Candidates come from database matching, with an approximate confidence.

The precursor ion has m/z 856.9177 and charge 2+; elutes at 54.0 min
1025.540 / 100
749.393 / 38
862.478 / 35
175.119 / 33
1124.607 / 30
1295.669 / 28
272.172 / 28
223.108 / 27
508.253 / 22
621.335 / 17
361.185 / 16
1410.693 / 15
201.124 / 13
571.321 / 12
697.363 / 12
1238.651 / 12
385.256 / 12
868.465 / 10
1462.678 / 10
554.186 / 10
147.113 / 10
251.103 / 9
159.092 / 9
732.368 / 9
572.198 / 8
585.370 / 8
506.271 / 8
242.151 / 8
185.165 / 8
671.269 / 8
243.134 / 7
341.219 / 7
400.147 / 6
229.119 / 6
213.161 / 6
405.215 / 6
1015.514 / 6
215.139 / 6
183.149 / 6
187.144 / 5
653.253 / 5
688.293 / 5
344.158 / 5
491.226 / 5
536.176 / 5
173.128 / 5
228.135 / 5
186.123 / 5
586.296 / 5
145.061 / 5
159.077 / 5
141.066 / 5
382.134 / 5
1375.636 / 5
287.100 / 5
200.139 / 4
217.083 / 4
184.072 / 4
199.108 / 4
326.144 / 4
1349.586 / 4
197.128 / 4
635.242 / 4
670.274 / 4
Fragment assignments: 175.119 (y1 +R), 361.185 (y3 +GE), 508.253 (y4 +F), 621.335 (y5 +L), 749.393 (y6 +Q), 862.478 (y7 +I), 1025.540 (y8 +Y), 1124.607 (y9 +V), 1238.651 (y10 +N), 1295.669 (y11 +G), 1410.693 (y12 +D), 145.061 (b2 +GS), 688.293 (b8), 344.158 (y3-17), 491.226 (y4-17), 732.368 (y6-17), 184.072 (b3-18), 400.147 (b5-18), 572.198 (b7-17), 670.274 (b8-18), 671.269 (b8-17), 141.066 (int. GT-18), 159.077 (int. GT), 217.083 (int. TD), 242.151 (int. IQ), 287.100 (int. DGN), 405.215 (int. YIQ)
First choice: GSGTDGNVYIQLFGER (confidence 0.99)
Calculated mass: 1711.8166 Da | Error: +2.5 ppm | Bonds covered: 12 of 15 | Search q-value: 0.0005 | Neutral mass: 1711.821 Da

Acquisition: The enzyme used for digestion was trypsin. The mass spectrometer was Orbitrap Fusion Lumos.